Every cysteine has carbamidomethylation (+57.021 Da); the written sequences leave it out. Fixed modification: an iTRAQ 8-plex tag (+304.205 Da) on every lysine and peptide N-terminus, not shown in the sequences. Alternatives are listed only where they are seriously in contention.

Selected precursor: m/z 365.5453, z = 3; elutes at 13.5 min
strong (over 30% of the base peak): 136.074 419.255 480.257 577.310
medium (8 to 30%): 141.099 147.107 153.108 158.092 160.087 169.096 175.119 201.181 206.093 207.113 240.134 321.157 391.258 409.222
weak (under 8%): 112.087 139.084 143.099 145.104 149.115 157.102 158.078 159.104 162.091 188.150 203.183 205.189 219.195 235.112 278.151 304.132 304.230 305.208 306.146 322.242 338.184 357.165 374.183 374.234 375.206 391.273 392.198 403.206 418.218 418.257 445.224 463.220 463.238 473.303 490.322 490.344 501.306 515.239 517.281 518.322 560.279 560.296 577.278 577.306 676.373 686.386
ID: NVPAAYR - very strong
Formula: C42[13C]7H79N14[15N]O13
Error: -4.2 ppm
Matched intensity: 63%
Bond coverage: 6 of 6
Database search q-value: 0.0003
Protein's organism: Mus musculus
Neutral mass: 1093.614 Da
Order taken from the database: none
Ions assigned: imm. R-NH3 = 112.087, imm. Y = 136.074, y1-NH3 = 158.092, int PA = 169.096, y1 = 175.119, int PAA = 240.134, int AAY = 306.146, y2-NH3 = 321.157, y2 = 338.184, a1 = 391.258, y3-NH3 = 392.198, y3 = 409.222, b1 = 419.255, y4-NH3 = 463.238, y4 = 480.257, a2 = 490.322, b2-NH3 = 501.306, b2 = 518.322, y5-NH3 = 560.279, y5 = 577.310, y6 = 676.373

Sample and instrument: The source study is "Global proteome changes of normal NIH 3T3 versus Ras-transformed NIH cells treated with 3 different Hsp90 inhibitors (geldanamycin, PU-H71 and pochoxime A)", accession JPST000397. Sample source (organism): Mus musculus. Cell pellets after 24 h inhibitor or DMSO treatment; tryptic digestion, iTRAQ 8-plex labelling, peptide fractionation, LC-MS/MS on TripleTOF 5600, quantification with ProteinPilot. Experimental condition: material: cultured fibroblast cells; time: 24 h treatment; medium: DMEM with 10% fetal bovine serum; mixed in run: normal NIH-3T3 and Ras-transformed NIH-3T3 cells treated with vehicle (DMSO), geldanamycin, PU-H71 or pochoxime A. Digest: trypsin. The mass spectrometer used for acquisition was TripleTOF 5600.